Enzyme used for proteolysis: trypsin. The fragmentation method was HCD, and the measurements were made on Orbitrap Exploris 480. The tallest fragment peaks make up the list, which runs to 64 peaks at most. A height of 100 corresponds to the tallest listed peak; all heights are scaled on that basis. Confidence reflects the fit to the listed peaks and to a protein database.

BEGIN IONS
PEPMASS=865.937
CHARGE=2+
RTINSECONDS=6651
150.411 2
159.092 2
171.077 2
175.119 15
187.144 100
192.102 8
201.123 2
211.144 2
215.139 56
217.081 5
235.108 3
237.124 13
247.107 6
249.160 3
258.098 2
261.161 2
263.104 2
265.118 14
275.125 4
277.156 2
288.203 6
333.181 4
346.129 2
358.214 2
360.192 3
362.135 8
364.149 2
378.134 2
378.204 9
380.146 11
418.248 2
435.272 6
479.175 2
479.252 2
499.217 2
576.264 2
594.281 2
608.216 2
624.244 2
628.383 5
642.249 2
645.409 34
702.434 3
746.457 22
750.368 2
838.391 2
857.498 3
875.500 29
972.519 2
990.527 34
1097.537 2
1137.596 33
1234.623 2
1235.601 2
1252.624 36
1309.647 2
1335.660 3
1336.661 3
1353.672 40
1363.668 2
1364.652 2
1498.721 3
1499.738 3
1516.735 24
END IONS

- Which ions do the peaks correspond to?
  {"175.119": "y1", "187.144": "a2", "211.144": "PL internal", "215.139": "b2", "217.081": "TD internal", "235.108": "DF-28 internal", "237.124": "YT-28 internal", "247.107": "YT-18 internal", "249.160": "LY-28 internal", "261.161": "LF internal", "263.104": "DF internal", "265.118": "YT internal", "277.156": "LY internal", "288.203": "y2", "358.214": "PLF internal", "360.192": "b3-18", "362.135": "YTD-18 internal", "364.149": "TDF internal", "378.204": "b3", "380.146": "YTD internal", "418.248": "y3-17", "435.272": "y3", "479.175": "TDFD internal", "479.252": "b4", "576.264": "b5-18", "594.281": "b5", "628.383": "y5-17", "645.409": "y5", "746.457": "y6", "875.500": "y7", "972.519": "y8-18", "990.527": "y8", "1137.596": "y9", "1234.623": "y10-18", "1235.601": "y10-17", "1252.624": "y10", "1335.660": "y11-18", "1336.661": "y11-18 M+1", "1353.672": "y11", "1498.721": "y12-18", "1516.735": "y12"}

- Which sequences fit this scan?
  TLYTDFDETPLFLR - 0.99

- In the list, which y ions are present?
  y1, y2, y3, y5, y6, y7, y8, y9, y10, y11 and y12.